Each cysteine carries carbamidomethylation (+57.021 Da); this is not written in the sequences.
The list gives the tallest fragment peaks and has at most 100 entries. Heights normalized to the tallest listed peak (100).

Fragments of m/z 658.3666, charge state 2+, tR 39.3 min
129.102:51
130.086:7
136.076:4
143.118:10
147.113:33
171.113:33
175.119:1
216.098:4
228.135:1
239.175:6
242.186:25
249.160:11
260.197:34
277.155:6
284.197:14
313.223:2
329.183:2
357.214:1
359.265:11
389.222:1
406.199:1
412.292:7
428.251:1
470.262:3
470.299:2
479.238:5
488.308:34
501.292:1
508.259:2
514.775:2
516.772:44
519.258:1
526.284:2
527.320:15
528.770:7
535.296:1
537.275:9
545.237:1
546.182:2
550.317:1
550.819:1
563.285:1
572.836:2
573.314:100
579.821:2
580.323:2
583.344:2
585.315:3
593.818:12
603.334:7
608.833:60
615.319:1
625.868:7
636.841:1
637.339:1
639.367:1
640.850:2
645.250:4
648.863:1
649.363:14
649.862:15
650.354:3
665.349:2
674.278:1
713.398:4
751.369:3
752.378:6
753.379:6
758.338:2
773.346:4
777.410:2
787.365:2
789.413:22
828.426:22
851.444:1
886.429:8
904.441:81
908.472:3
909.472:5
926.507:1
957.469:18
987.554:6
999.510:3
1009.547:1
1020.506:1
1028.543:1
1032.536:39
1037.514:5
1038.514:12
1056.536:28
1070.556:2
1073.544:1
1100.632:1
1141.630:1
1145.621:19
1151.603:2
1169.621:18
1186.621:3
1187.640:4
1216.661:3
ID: VALKDWDEVLK
Match probability: 99%
Chemical formula: C61H98N14O18; Explained intensity: 82%; Backbone bonds with an ion: 10 of 10; Order not fixed by the main ion series: none
Fragment ions: 129.102: y(1)-H2O; 130.086: y(1)-NH3; 143.118: a(2); 147.113: y(1); 171.113: b(2); 242.186: y(2)-H2O; 260.197: y(2); 284.197: b(3); 313.223: int. ALK; 357.214: int. LKD; 359.265: y(3); 406.199: b(7)-NH3++; 412.292: b(4); 428.251: int. ALKD; 470.299: y(4)-H2O; 479.238: b(8)++; 488.308: y(4); 508.259: y(8)-NH3++; 516.772: y(8)++; 527.320: b(5); 528.770: b(9)++; 545.237: int. KDWD; 546.182: int. DWDE; 573.314: y(9)++; 585.315: b(10)++; 603.334: y(5); 608.833: y(10)++; 649.363: precursor-H2O++; 649.862: precursor-H2O++ isotope; 713.398: b(6); 789.413: y(6); 828.426: b(7); 886.429: y(7)-H2O; 904.441: y(7); 957.469: b(8); 1028.543: a(9); 1032.536: y(8); 1056.536: b(9); 1141.630: a(10); 1145.621: y(9); 1151.603: b(10)-H2O; 1169.621: b(10); 1216.661: y(10)

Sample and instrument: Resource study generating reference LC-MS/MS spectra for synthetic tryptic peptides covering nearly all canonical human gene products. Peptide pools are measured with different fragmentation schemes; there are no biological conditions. Fragment ions were generated by HCD. No biological sample was used; the peptides were synthesised.